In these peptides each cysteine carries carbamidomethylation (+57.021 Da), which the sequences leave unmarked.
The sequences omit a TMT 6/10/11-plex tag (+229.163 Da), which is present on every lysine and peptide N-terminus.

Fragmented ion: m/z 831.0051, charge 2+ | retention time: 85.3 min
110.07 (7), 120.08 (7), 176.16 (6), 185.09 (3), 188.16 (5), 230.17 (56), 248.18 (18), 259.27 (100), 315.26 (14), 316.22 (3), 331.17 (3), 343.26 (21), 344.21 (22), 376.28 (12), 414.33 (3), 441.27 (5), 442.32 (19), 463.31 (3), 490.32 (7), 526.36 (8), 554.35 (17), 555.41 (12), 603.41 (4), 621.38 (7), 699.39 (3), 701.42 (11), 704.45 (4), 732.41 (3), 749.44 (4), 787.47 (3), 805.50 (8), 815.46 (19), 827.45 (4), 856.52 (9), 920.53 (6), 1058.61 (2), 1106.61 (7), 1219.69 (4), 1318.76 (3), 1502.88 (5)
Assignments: [(230.17, "whole tag"), (315.26, "a1+"), (343.26, "b1+"), (376.28, "y1+"), (414.33, "a2+"), (442.32, "b2+"), (490.32, "y2+"), (555.41, "b3+"), (603.41, "y3+"), (704.45, "y4+"), (805.50, "y5+"), (856.52, "b5+"), (920.53, "y6+"), (1058.61, "b7+"), (1106.61, "y7+"), (1219.69, "y8+"), (1318.76, "y9+")]
Proposed peptide: IVLWDTTLNK
Conf.: 99%
Could also be: nothing close
Precursor error: -0.5 ppm | Intensity explained: 42% | Protein match: Uncharacterized metalloprotease YhfN (yhfN, P40769) | Position in protein: 256-265 | Species: Bacillus subtilis | Precursor neutral mass: 1659.996 Da | Order not fixed by the main ion series: none

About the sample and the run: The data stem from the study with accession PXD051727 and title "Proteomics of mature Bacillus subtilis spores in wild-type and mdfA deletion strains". The sample was prepared from Bacillus subtilis PY79. The sample: strain: PY79; material: mature spores; extract: high pH reversed-phase peptide fraction; fraction: 7. For digestion, trypsin was used. Recorded on Orbitrap Fusion.